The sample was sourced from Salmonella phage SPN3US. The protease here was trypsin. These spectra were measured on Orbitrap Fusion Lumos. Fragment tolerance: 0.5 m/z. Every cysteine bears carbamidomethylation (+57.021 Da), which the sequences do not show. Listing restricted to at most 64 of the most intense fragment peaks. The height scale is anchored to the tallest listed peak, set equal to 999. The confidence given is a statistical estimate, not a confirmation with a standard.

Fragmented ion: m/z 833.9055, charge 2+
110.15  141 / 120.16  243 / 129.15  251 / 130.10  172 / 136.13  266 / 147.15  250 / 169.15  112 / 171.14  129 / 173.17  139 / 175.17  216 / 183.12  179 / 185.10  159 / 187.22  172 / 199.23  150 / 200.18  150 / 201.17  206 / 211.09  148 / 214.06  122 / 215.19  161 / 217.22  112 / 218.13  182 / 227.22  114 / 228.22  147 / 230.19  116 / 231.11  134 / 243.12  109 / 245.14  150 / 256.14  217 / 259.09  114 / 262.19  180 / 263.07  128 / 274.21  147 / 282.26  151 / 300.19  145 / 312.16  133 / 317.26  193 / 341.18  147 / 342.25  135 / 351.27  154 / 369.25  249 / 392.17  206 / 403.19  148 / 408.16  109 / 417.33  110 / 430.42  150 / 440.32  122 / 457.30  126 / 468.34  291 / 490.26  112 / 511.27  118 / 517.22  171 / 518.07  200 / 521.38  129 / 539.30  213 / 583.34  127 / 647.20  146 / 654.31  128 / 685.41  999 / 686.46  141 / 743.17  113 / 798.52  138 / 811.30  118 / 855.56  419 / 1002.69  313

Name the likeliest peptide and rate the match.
{"DGTM[+15.9949]DEFGIPASLVAK": "almost certain"}

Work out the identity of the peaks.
{"y1": 147.15, "y2": 218.13, "y3": 317.26, "y4": 430.42, "y5": 517.22, "y7": 685.41, "y8": 798.52, "y9": 855.56, "y10": 1002.69, "b2": 173.17, "b3": 274.21, "y1-18": 129.15, "y2-17": 201.17, "y3-17": 300.19, "b3-18": 256.14, "b4-18": 403.19, "b6-18": 647.20, "imm. F": 120.16, "y7 13C": 686.46}

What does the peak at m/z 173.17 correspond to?
Peak at m/z 173.17, assigned b2: the first 2 residues (DG), charge 1+.